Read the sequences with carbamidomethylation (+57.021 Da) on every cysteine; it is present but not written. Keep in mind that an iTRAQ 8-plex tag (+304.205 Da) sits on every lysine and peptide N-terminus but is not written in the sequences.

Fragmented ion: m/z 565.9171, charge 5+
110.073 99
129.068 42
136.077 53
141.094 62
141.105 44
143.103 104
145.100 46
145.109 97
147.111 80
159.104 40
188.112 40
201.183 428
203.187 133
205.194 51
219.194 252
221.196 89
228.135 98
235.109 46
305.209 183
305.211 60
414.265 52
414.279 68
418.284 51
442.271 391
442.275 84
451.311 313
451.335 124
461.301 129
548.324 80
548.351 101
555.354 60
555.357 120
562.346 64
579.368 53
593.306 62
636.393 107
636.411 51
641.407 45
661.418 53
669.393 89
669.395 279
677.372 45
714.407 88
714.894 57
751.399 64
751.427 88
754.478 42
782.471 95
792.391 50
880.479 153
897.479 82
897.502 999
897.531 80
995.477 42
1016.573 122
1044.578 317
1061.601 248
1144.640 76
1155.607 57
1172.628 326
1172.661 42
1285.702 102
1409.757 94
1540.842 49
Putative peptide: HLNLDFQLIKDEN(+0.98)GQK
Estimated probability: 98%
Theoretical neutral mass: 2824.5851 Da | Bonds covered: 15 of 15 | Protein: Large ribosomal subunit protein uL6 alpha-beta domain-containing protein (Ahy_A04g020925, A0A445DIT9) | Precursor neutral mass: 2824.549 Da
Peak labels:
- 897.502: b5
- 442.271: b1
- 1172.628: b7
- 1044.578: b6
- 451.311: y1
- 669.395: b3
- 880.479: y5
- 1016.573: a6
- 636.393: y3
- 1285.702: b8
- 110.073: immonium H
- 782.471: b4
- 1409.757: y7-H2O
- 714.407: y7 2+
- 751.427: y4
- 1144.640: a7
- 414.279: a1
- 562.346: y2-NH3
- 555.354: b2
- 305.211: cleaved tag
- 1155.607: b7-NH3
- 579.368: y2
- 661.418: internal-IKD
- 1540.842: y8
- 641.407: a3
- 677.372: internal-KDE
- 754.478: a4
- 995.477: y6

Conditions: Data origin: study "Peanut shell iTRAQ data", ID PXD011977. Taxonomy: Arachis hypogaea. Sample details: run type: fraction series; material: shell; extract: high-pH reversed-phase peptide fraction; itraq channels: mixed treatment conditions. Digestion enzyme: trypsin. MS/MS acquired on TripleTOF 5600.